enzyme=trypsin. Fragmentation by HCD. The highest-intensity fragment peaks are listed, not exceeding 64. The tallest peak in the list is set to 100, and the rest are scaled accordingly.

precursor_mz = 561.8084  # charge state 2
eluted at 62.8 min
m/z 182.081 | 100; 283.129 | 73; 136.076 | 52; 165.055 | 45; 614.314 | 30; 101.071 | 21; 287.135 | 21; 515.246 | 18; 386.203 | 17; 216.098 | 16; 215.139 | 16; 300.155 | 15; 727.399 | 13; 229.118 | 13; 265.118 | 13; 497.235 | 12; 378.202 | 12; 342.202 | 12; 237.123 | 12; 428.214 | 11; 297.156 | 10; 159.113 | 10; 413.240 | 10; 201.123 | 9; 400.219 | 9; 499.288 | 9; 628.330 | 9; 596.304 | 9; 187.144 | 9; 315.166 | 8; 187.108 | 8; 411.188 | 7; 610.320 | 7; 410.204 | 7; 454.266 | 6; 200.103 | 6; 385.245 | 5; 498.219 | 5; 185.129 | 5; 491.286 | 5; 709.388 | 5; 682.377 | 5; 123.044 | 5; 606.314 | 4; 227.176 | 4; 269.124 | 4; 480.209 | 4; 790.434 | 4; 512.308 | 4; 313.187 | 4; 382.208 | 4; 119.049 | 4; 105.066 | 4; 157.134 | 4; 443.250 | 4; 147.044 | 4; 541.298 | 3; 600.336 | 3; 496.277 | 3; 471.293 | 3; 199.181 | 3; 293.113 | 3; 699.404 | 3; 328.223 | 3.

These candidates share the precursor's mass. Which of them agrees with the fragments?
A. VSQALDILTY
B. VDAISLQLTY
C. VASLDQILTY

Choice A (VSQALDILTY).

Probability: 0.99
Marked peaks:
- 182.081: y1
- 283.129: y2
- 136.076: Imm-Y
- 614.314: b6
- 101.071: Imm-Q
- 287.135: int SQA
- 386.203: b4
- 216.098: int SQ
- 215.139: int LT
- 300.155: int ALD
- 727.399: b7
- 229.118: int LD
- 265.118: y2-H2O
- 378.202: y3-H2O
- 342.202: int LDI
- 428.214: int QALD
- 297.156: b3-H2O
- 159.113: a2
- 413.240: int ALDI
- 201.123: int LD-CO
- 400.219: int SQAL
- 499.288: b5
- 596.304: b6-H2O
- 187.144: int LT-CO
- 315.166: b3
- 187.108: b2
- 200.103: int QA
- 185.129: int AL
- 491.286: y4-H2O
- 709.388: b7-H2O
- 606.314: y5-H2O
- 227.176: int IL
- 269.124: int SQA-H2O
- 790.434: y7-H2O
- 313.187: int QAL
- 157.134: int AL-CO
- 443.250: int DILT
- 471.293: a5
- 199.181: int IL-CO
- 699.404: a7
- 328.223: int ILT